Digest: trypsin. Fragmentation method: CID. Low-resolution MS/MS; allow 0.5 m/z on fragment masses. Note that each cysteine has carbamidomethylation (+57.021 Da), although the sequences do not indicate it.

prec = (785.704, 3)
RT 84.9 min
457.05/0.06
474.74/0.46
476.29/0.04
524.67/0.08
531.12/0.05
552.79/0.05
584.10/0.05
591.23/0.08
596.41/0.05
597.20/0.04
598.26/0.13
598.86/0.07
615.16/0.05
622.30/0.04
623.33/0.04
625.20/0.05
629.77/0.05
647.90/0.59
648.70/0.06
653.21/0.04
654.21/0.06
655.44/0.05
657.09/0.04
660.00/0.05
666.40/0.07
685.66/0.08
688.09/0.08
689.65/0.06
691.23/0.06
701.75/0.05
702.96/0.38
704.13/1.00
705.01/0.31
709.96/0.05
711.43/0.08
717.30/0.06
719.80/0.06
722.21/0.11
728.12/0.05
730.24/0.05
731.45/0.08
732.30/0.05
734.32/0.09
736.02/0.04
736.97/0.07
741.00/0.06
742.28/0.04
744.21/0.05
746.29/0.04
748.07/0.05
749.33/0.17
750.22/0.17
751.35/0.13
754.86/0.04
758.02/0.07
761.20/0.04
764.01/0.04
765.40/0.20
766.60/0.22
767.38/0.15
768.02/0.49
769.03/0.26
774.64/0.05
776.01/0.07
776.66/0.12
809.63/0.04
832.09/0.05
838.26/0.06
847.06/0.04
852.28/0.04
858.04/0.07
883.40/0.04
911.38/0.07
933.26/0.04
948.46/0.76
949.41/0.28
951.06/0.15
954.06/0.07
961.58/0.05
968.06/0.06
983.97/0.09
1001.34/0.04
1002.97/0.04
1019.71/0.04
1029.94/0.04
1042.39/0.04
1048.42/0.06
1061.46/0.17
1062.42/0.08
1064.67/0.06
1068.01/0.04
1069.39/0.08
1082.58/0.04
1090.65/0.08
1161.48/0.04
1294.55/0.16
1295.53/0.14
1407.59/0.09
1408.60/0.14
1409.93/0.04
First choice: FLQMSDDNPFVIPEMDSTLR
Estimated confidence: 0.90
Calculated mass: 2354.0923 Da; Intensity explained: 42%; Cleavages seen: 7 of 19; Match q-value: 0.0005; Observed mass: 2354.090 Da
Fragment annotation:
* 476.29 = y4
* 591.23 = y5 +D
* 948.46 = y8 +PEM
* 474.74 = y8²⁺
* 1061.46 = y9 +I
* 702.96 = y12²⁺ +PFV
* 1048.42 = b9
* 598.26 = b10²⁺ +F
* 1294.55 = b11 +V
* 647.90 = b11²⁺
* 1407.59 = b12 +I
* 704.13 = b12²⁺
* 722.21 = y6 or b6
* 983.97 = y17²⁺ or b17²⁺
* 949.41 = y8 13C
* 1062.42 = y9 13C
* 1295.53 = b11 13C